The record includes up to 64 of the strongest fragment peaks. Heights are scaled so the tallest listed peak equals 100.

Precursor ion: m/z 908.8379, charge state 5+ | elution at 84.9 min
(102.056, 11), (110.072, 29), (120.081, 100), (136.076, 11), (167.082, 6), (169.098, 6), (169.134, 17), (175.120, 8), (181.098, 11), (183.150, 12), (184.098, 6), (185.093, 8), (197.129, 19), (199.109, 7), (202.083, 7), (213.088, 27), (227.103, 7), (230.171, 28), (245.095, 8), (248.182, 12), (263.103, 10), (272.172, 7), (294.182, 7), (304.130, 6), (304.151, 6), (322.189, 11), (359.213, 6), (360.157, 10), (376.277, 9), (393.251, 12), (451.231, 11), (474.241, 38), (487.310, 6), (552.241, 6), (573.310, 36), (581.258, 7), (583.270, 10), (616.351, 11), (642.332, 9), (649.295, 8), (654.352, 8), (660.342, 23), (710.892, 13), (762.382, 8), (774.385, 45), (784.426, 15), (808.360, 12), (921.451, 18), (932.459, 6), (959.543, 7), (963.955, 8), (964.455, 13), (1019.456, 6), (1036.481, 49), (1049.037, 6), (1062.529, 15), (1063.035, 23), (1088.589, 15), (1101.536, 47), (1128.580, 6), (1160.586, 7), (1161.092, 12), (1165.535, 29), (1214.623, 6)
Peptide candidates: {"[TMT6plex]-EDVSNFDPDFIK[TMT6plex]EEPVLT[Phospho]PIDEGHLPM[Oxidation]INQDEFR": 0.90}
Share of listed intensity explained: 79%
Bonds covered: 15 of 33
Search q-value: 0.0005
Residues whose order the peaks leave open: P8-E14, P15-V16, L17-T18, P19-L25, P26-I28, N29-D31
Interpreted peaks: 120.081 = Imm-F, 1036.481 = b7, 1101.536 = y9-64, 774.385 = b5, 474.241 = b2, 573.310 = b3, 1165.535 = y9, 110.072 = Imm-H, 230.171 = tag ion, 213.088 = int DP, 1063.035 = b14^2+ iso1, 660.342 = b4, 197.129 = int PV, 921.451 = b6, 169.134 = int PV-28, 1062.529 = b14^2+, 964.455 = y16^2+ iso1, 1161.092 = b16^2+ iso1, 808.360 = y6, 451.231 = y3, 102.056 = Imm-E, 616.351 = int K[TMT6plex]EE, 322.189 = y2, 263.103 = int FD, 583.270 = y9^2+, 360.157 = int FDP, 642.332 = b4-18, 649.295 = int PIDEGH, 175.120 = y1, 185.093 = int DP-28, 245.095 = int PM[Oxidation], 963.955 = y16^2+, 199.109 = int EP-28, 959.543 = int PDFIK[TMT6plex]E, 227.103 = int EP, 1160.586 = b16^2+, 202.083 = int SN, 487.310 = int K[TMT6plex]E, 359.213 = b1, 1019.456 = b7-17, 1214.623 = y10-64

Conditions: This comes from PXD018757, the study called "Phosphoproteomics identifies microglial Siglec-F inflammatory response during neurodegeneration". Taxonomy: Mus musculus. Sample details: method: TMT labelled, phosphopeptide enrichment, LC-MS/MS. Proteins were proteolysed with trypsin. Fragmentation technique: HCD.